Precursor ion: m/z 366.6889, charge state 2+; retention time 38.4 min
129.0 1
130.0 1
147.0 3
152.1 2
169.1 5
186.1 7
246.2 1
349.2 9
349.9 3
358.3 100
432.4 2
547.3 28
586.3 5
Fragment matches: y_4+ at 432.4, y_5+ at 547.3, b_2+ at 186.1, b_2-NH3+ at 169.1
Possible identities:
- NADGTVR [moderate, 70%]
- GADGWVK [very weak, 10%]

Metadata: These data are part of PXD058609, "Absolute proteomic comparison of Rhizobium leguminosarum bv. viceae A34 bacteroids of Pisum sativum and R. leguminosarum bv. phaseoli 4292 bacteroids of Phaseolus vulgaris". Sample conditions: material: root nodule bacteroids. Digestion: trypsin. Note that the data were acquired on LTQ Orbitrap with CID fragmentation. Fragment masses are of low resolution, good to about 0.5 m/z.